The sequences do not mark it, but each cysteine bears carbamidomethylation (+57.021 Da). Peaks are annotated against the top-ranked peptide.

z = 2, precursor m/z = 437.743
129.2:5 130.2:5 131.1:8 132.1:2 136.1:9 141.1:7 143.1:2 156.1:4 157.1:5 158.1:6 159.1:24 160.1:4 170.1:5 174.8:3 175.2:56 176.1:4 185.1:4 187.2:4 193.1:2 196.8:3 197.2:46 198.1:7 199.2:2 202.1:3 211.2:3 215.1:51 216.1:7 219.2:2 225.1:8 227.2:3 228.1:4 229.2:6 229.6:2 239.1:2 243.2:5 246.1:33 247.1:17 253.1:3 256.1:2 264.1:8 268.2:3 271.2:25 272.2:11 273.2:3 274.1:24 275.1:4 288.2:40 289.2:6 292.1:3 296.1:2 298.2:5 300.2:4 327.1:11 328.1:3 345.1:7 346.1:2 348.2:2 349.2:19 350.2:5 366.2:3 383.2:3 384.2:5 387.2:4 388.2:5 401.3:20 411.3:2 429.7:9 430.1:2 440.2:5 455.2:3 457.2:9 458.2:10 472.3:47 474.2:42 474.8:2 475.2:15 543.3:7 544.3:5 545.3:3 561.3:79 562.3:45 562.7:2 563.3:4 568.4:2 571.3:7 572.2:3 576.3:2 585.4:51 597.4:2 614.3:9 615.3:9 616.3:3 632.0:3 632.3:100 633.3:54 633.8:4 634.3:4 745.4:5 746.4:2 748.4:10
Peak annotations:
* 175.2 = y1 +R
* 288.2 = y2 +L
* 474.2 = y3 +W
* 561.3 = y4 +S
* 632.3 = y5 +A
* 745.4 = y6 +L
* 243.2 = b2 +EL
* 401.3 = b4 +AS
* 157.1 = y1-H2O
* 158.1 = y1-NH3
* 271.2 = y2-NH3
* 457.2 = y3-NH3
* 543.3 = y4-H2O
* 614.3 = y5-H2O
* 225.1 = b2-H2O
* 296.1 = b3-H2O
* 383.2 = b4-H2O
* 215.1 = a2
* 159.1 = Imm-W
* 633.3 = y5 isotope
* 746.4 = y6 isotope
Potential peptides:
  ELASWLR (99%)
Chemical formula: C40H63N11O11; Calculated mass: 873.4709 Da; Matched intensity: 48%; Backbone bonds with an ion: 6 of 6; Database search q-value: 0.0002; Protein: Heavy-metal chelation domain-containing protein (Tery_4584, Q10W14); Position in protein: 66-72; Order taken from the database: none

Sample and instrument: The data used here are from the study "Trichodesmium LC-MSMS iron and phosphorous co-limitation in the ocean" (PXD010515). Sample species: Trichodesmium erythraeum IMS101. Digestion was done with trypsin. The mass spectrometer was Orbitrap Fusion. Fragment m/z values are accurate only to about 0.5.